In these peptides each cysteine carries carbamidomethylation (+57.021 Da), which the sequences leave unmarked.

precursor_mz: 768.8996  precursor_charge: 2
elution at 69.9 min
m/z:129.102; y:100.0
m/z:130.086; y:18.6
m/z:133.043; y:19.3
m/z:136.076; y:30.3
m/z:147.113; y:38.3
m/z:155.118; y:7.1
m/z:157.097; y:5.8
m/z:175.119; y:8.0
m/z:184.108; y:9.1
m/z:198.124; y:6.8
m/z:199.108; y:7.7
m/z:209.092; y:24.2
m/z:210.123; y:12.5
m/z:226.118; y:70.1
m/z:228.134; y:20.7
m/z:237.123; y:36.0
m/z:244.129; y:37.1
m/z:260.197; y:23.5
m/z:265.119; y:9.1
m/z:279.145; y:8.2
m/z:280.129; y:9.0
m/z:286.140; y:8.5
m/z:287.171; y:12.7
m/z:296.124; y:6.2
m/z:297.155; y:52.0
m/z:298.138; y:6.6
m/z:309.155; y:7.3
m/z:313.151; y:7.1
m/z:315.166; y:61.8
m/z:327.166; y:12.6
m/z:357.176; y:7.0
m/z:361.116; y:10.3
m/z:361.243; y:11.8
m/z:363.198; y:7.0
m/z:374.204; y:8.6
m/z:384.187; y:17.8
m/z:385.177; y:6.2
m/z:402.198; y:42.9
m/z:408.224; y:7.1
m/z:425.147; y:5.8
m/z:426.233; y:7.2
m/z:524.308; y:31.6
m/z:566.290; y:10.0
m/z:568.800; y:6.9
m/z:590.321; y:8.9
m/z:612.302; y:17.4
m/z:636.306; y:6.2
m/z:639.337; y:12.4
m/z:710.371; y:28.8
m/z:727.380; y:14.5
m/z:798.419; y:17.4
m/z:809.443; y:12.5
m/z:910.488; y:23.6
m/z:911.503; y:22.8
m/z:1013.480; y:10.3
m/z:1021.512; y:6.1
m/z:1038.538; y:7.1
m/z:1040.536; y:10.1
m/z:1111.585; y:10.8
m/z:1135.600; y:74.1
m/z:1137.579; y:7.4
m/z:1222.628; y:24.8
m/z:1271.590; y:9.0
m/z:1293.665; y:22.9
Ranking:
1. DKASPQTVADYTLK: 99%
Modified residues: none
Calculated mass: 1535.7831 Da
Explained intensity: 75%
Bonds covered: 12 of 13
Neutral mass: 1535.785 Da
Order taken from the database: D1-K2
Assignments: 129.102 y1-H2O, 130.086 y1-NH3, 136.076 imm Y, 147.113 y1, 226.118 b2-H2O, 237.123 int. YT-CO, 244.129 b2, 260.197 y2, 265.119 int. YT, 286.140 int. VAD, 287.171 a3, 297.155 b3-H2O, 298.138 b3-NH3, 309.155 int. PQT-H2O, 313.151 int. SPQ, 315.166 b3, 327.166 int. PQT, 361.243 y3, 374.204 a4, 384.187 b4-H2O, 385.177 b4-NH3, 402.198 b4, 426.233 int. PQTV, 524.308 y4, 612.302 int. PQTVAD, 639.337 y5, 710.371 y6, 809.443 y7, 910.488 y8, 1013.480 b10, 1021.512 y9-NH3, 1038.538 y9, 1135.600 y10, 1222.628 y11, 1293.665 y12

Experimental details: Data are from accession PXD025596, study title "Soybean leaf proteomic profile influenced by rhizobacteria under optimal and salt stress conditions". The sample was obtained from Glycine max. Sample conditions: material: leaf; setting: growth chamber, vermiculite; time: 28 days after planting. For digestion, trypsin was used. The instrument in this experiment was Q Exactive HF.